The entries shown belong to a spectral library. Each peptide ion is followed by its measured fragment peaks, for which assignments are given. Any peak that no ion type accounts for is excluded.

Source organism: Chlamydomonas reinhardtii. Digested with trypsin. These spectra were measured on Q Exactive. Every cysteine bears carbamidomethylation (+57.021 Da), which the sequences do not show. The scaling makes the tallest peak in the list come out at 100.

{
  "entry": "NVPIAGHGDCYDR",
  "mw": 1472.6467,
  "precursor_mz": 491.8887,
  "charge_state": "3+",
  "data": [[339.203, 3, "int PIAG"], [420.855, 5, "y11^3"], [461.678, 7, "y7^2"], [490.190, 3, "y8^2"], [516.705, 4, "y9-H2O^2"], [525.712, 16, "y9^2"], [582.247, 20, "y10^2"], [613.234, 5, "y4"], [630.774, 100, "y11^2"], [728.263, 3, "y5"], [785.292, 20, "y6"], [922.344, 5, "y7"], [1050.399, 13, "y9"]]
}
Reliability: 0.99